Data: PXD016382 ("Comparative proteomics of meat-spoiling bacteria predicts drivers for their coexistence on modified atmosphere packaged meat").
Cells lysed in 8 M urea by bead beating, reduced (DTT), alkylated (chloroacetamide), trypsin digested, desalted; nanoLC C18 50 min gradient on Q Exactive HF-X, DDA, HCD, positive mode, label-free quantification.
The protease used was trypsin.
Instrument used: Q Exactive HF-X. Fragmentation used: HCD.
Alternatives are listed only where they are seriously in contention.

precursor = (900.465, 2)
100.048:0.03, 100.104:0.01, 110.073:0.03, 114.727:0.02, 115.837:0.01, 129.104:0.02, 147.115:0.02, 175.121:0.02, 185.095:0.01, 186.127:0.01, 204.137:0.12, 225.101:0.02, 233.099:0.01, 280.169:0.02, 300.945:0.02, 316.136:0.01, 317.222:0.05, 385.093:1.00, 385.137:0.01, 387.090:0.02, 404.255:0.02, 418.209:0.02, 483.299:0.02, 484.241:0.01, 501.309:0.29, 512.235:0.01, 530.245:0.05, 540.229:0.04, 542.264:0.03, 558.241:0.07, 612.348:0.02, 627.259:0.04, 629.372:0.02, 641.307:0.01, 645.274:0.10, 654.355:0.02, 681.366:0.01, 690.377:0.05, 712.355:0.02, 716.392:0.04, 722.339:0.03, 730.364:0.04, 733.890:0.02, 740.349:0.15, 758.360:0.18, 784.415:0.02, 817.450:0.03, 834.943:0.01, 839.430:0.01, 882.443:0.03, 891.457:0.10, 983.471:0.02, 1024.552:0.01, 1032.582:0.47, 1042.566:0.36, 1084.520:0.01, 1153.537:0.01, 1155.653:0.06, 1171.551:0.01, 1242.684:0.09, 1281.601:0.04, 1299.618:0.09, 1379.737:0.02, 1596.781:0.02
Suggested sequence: MTTSHSLPQTSQPSIGK (confidence 99%)
Mods: none
Elemental formula: C75H126N22O27S
Theoretical neutral mass: 1798.8883 Da
Observed mass: 1798.915 Da
Order not shown by the fragments: P8-Q9
Peak identities: y1 = 147.12, y2 = 204.14, y3 = 317.22, y4 = 404.26, y5 = 501.31, y6 = 629.37, y8 = 817.45, y10 = 1042.57, y11 = 1155.65, y12 = 1242.68, y13 = 1379.74, y13^2 = 690.38, y14^2 = 733.89, y15^2 = 784.42, y16^2 = 834.94, b2 = 233.10, b5 = 558.24, b6 = 645.27, b7 = 758.36, b9 = 983.47, b10 = 1084.52, b11 = 1171.55, b12 = 1299.62, b15 = 1596.78, y1-18 = 129.10, y2-18 = 186.13, y5-18 = 483.30, y6-17 = 612.35, y10-18 = 1024.55, y13-18^2 = 681.37, b3-18 = 316.14, b5-18 = 540.23, b6-18 = 627.26, b7-18 = 740.35, b11-18 = 1153.54, b12-18 = 1281.60, b12-18^2 = 641.31, a5 = 530.25, a7 = 730.36, prec-18^2 = 891.46, PS internal = 185.10, SH internal = 225.10, PQTSQ internal = 542.26, imm H = 110.07